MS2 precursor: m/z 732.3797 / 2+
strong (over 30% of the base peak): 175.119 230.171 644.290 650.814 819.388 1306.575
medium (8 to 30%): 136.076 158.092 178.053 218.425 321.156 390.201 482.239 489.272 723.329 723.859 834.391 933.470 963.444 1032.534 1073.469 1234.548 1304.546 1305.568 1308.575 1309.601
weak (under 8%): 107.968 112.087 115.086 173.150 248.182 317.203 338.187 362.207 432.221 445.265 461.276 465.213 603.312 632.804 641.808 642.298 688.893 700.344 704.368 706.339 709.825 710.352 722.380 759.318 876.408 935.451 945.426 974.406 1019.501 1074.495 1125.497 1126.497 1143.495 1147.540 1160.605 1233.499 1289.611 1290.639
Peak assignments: {"y1": 175.119, "y3": 432.221, "y8": 1019.501, "y9": 1147.540, "b1": 317.203, "b2": 445.265, "b4": 706.339, "b5": 834.391, "b6": 933.470, "b7": 1032.534, "b8": 1160.605, "b9": 1289.611, "y1-NH3": 158.092, "parent-NH3++": 723.859, "R-NH3 immonium": 112.087, "whole tag": 230.171}
Interpretation: (+229.16)-SQC(+57.02)TQVVQER (0.99)
Molecular formula: C56[13C]4H103N18[15N]O21S | Share of listed intensity explained: 22% | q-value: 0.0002 | Organism: Rattus norvegicus | Order not shown by the fragments: C3-T4

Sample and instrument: Source organism: Rattus norvegicus. Recorded for this sample: material: adenohypophysis; multiplexed conditions: negative control and GnRH (gonadorelin) treated. The proteins had been digested by trypsin. The fragmentation method was HCD, and the measurements were made on Q Exactive HF.